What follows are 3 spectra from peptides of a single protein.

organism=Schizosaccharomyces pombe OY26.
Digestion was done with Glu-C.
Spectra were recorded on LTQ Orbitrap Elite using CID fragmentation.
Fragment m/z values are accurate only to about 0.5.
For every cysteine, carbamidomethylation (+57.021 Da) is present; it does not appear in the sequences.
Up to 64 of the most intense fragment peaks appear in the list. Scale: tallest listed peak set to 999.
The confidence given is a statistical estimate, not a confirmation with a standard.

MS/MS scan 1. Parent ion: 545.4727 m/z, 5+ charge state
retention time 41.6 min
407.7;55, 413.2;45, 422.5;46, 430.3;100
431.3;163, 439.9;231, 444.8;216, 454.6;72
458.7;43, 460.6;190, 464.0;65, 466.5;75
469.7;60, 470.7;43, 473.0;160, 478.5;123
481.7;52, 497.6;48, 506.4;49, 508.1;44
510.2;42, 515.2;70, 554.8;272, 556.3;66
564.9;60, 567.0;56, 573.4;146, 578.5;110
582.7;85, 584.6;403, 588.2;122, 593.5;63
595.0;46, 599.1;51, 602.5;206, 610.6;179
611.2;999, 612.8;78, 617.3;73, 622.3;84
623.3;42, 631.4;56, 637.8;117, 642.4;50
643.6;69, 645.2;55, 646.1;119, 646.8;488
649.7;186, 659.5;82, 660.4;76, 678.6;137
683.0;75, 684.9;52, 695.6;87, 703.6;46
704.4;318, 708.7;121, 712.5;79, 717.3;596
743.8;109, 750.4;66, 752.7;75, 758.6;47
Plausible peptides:
1. (ac)-SSKDISSKSPSGNDALNDKKGTKTSE [firm, 99%]
Peak annotations: 439.9 y8++ or b13+++; 573.4 b5+; 602.5 b12++; 622.3 y6+; 623.3 y6+ isotope; 659.5 b13++; 704.4 y13++; 717.3 b14++; 750.4 y7+

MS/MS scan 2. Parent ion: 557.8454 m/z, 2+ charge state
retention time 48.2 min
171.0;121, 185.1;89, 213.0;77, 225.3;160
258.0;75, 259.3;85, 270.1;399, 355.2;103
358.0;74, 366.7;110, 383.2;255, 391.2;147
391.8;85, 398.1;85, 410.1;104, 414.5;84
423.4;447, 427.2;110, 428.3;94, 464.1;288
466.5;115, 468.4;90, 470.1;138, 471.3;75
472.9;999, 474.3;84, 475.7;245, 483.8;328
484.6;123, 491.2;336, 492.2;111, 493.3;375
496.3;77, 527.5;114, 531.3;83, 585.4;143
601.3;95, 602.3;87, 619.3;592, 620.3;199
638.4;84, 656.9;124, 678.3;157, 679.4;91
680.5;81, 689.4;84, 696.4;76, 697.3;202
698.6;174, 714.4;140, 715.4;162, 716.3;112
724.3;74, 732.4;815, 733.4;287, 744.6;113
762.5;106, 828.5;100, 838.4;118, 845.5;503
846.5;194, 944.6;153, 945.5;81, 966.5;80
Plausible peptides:
1. GIVILKKNTE [firm, 99%]
Peak annotations: 171.0 b2+; 270.1 b3+; 355.2 a4+; 366.7 y6++; 383.2 b4+; 423.4 y7++; 468.4 a5+; 472.9 y8++; 491.2 y4+; 492.2 y4+ isotope; 496.3 b5+; 619.3 y5+; 620.3 y5+ isotope; 715.4 y6-NH3+; 732.4 y6+; 733.4 y6+ isotope; 828.5 y7-NH3+; 845.5 y7+; 846.5 y7+ isotope; 944.6 y8+; 945.5 y8+ isotope

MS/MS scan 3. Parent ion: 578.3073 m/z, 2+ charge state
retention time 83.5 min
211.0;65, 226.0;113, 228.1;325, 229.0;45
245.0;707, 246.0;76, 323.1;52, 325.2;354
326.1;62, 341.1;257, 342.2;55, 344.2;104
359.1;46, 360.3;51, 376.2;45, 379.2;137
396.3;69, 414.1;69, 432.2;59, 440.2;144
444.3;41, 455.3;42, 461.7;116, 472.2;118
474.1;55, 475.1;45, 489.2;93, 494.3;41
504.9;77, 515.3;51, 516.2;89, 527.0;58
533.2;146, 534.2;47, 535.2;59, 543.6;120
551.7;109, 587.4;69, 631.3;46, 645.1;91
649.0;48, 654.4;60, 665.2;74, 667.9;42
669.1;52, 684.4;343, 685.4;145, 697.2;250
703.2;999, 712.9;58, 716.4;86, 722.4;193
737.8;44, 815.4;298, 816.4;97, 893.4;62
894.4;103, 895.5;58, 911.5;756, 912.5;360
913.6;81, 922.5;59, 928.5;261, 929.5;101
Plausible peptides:
1. LNLMDPKVPE [firm, 99%]
Peak annotations: 211.0 b2-NH3+; 228.1 b2+; 245.0 y2+; 323.1 b3-H2O+; 341.1 b3+; 344.2 y3+; 444.3 a4+; 472.2 y4+ or b4+; 587.4 b5+; 684.4 y6+; 685.4 y6+ isotope; 815.4 y7+; 816.4 y7+ isotope; 893.4 b8-H2O+; 894.4 b8-NH3+; 895.5 b8-NH3+ isotope; 911.5 b8+; 912.5 b8+ isotope; 928.5 y8+; 929.5 y8+ isotope

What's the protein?
26S proteasome regulatory subunit rpn1 (rpn1, P87048).

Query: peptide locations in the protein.
SSKDISSKSPSGNDALNDKKGTKTSE (2-27), LNLMDPKVPE (334-343), GIVILKKNTE (876-885).

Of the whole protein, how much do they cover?
Out of 891 residues, 46; that is 5%.